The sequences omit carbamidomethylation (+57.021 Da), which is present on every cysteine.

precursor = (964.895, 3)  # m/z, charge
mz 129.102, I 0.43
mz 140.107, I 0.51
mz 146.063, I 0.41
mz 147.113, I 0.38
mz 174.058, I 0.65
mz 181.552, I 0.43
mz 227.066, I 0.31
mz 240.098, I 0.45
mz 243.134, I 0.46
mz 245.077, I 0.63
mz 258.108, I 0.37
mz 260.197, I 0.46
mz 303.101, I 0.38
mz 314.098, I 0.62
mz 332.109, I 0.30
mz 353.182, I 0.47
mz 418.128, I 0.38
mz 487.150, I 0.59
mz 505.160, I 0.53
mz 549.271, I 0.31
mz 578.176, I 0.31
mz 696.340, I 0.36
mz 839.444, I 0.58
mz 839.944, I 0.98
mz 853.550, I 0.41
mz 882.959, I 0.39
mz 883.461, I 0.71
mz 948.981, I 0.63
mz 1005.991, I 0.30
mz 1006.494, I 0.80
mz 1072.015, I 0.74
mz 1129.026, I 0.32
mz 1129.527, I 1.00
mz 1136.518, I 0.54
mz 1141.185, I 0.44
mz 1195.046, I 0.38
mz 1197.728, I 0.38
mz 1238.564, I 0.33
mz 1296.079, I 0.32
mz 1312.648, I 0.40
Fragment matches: none
Candidate: none found
Neutral mass: 2891.663 Da

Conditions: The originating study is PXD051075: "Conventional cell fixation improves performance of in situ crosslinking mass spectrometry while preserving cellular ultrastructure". The study covers Escherichia coli and Homo sapiens. Sample conditions: strain: A549; material: cells; treatment: 4% formaldehyde fixation; dose: 1 mM labeling reagent; time: 30 min labeling; medium: Ham's F-12K with 10% FBS. The digestion used trypsin. Instrument: Orbitrap Eclipse (fragmentation by HCD).